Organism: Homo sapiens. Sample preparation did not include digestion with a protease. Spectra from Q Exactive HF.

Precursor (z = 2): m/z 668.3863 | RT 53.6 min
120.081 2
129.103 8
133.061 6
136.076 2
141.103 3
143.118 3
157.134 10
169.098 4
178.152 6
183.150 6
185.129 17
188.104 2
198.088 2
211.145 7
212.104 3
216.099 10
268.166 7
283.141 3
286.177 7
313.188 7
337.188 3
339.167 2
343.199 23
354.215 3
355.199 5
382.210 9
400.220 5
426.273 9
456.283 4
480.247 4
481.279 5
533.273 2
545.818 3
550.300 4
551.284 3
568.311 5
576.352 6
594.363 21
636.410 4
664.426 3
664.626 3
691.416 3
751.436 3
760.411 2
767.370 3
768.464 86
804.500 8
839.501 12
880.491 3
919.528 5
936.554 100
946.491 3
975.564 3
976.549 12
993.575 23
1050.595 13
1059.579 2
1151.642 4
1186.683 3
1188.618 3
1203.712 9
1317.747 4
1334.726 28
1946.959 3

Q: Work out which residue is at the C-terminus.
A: Asparagine, i.e. N.

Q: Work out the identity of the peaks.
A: 133.061 y1 +N, 343.199 y3 +PI, 456.283 y4 +L, 768.464 y7 +PSK, 839.501 y8 +A, 936.554 y9 +P, 1050.595 y10 +N, 1151.642 y11 +T, 185.129 b2 +AL, 286.177 b3 +T, 400.220 b4 +N, 568.311 b6 +PA, 880.491 b9 +PSK, 993.575 b10 +L, 545.818 b11++ +P, 1203.712 b12 +I, 751.436 y7-NH3, 919.528 y9-NH3, 268.166 b3-H2O, 382.210 b4-H2O, 480.247 b5-NH3, 550.300 b6-H2O, 551.284 b6-NH3, 975.564 b10-H2O, 976.549 b10-NH3, 1186.683 b12-NH3, 157.134 a2, 141.103 int. PA-CO, 169.098 int. PA, 183.150 int. LP-CO, 188.104 int. TN-CO, 198.088 int. TN-H2O, 211.145 int. LP, 212.104 int. NP, 216.099 int. TN, 283.141 int. NPA, 313.188 int. PSK, 426.273 int. PSKL, 481.279 int. PAPSK, 594.363 int. PAPSKL, 636.410 int. PSKLPI

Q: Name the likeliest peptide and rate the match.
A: ALTNPAPSKLPIN
ID confidence: 0.99
Alternative assignments: none

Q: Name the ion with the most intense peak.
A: Ion y9 is the peak at m/z 936.554: the last 9 residues (PAPSKLPIN), charge 1+.

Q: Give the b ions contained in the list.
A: b2, b3, b4, b6, b9, b10, b11 and b12.

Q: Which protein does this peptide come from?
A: Mitochondrial antiviral-signaling protein (MAVS, Q7Z434), residues 340 to 352.